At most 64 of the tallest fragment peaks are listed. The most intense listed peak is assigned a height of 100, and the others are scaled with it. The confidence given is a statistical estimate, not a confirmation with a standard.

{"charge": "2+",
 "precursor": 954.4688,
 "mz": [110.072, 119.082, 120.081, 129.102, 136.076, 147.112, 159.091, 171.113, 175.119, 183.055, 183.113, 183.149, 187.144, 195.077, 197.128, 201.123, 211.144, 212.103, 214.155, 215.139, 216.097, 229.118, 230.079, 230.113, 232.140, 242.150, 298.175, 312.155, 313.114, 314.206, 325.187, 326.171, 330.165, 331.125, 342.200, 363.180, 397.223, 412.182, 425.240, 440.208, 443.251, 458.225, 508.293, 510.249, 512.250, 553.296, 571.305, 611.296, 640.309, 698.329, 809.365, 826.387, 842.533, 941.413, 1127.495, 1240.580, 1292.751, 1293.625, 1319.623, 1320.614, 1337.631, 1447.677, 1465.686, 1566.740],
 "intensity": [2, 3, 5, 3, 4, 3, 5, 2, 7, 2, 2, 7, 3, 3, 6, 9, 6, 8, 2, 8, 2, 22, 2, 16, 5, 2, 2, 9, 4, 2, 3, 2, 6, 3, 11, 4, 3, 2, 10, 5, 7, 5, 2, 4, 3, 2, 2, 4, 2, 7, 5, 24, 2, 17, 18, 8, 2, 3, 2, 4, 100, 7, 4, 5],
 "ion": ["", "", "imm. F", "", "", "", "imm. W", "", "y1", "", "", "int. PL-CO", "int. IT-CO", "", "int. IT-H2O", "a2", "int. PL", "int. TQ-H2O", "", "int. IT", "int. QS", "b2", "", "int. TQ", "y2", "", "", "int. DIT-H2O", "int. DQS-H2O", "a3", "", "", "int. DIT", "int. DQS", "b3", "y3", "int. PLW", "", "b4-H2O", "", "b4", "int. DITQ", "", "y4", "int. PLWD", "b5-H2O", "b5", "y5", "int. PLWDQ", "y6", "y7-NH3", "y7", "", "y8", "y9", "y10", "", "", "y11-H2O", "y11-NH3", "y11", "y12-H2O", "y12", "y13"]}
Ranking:
1. IDITQPLWDQSTFMGR (confidence 99%)
Theoretical neutral mass: 1906.9247 Da; Bonds covered: 14 of 15; Protein match: Sidoreflexin (LOC118276133, A0A9R0DEJ1); Residues: 6-21; Species: Spodoptera frugiperda; Order not shown by the fragments: I1-D2

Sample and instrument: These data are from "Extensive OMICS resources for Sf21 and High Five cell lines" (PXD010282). Species in the dataset: Spodoptera frugiperda and Trichoplusia ni. Sample details: strain: Sf21; material: cells; extract: tryptic peptides, high pH reversed-phase prefractionated; method: MaxQuant Andromeda peak list, HCD FTMS. The sample was digested using trypsin. Fragment m/z values are singly charged equivalents where a charge could be assigned, and as recorded otherwise.